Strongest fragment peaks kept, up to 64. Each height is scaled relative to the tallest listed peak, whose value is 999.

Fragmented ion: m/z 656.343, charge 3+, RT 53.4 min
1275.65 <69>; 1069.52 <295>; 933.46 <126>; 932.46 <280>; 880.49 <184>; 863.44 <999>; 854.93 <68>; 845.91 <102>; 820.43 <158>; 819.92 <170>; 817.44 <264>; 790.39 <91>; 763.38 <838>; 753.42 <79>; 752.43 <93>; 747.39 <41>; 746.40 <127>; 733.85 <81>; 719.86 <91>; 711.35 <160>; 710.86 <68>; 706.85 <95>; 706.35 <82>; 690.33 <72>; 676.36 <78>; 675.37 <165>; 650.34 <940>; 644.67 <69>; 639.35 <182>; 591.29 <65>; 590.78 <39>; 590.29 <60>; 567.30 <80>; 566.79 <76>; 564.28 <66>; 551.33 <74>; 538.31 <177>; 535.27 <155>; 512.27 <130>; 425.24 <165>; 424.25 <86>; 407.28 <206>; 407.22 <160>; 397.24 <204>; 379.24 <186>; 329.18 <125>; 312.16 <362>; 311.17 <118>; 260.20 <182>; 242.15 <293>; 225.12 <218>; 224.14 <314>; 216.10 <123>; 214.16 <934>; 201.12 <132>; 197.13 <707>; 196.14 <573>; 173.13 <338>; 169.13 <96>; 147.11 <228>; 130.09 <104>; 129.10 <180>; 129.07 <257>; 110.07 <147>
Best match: QISLSQLQHDAAHMFIK
Estimated probability: 99%
Chemical formula: C87H139N25O25S; From protein: Disintegrin and metalloproteinase domain-containing protein 21 (ADAM21, Q9UKJ8); Position in protein: 284-300; Protein's organism: Homo sapiens; Measured neutral mass: 1966.007 Da
Ion assignments:
* 110.07 = H immonium
* 129.10 = y1-H2O+
* 130.09 = y1-NH3+
* 147.11 = y1+
* 173.13 = internal IS-CO
* 201.12 = internal IS
* 214.16 = a2+
* 216.10 = internal SQ
* 224.14 = b2-H2O+
* 225.12 = b2-NH3+
* 242.15 = b2+
* 260.20 = y2+
* 311.17 = b3-H2O+
* 312.16 = b3-NH3+
* 329.18 = b3+
* 424.25 = b4-H2O+
* 425.24 = b4-NH3+
* 512.27 = b5-NH3+
* 535.27 = y9++
* 538.31 = y4+
* 566.79 = b10-H2O++
* 567.30 = b10-H2O++ M+1
* 590.29 = y10-H2O++
* 590.78 = y10-NH3++
* 639.35 = b6-H2O+
* 650.34 = p-H2O+++
* 675.37 = y5+
* 706.35 = b13-H2O++
* 706.85 = b13-NH3++
* 710.86 = y12-H2O++
* 711.35 = y12-NH3++
* 719.86 = y12++
* 746.40 = y6+
* 752.43 = b7-H2O+
* 753.42 = b7-NH3+
* 763.38 = y13++
* 817.44 = y7+
* 819.92 = y14++
* 845.91 = b15-NH3++
* 854.93 = y15-NH3++
* 863.44 = y15++
* 880.49 = b8-H2O+
* 932.46 = y8+
* 1069.52 = y9+

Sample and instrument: Sample species: Homo sapiens. The enzyme used for digestion was trypsin. Peptides were fragmented with HCD.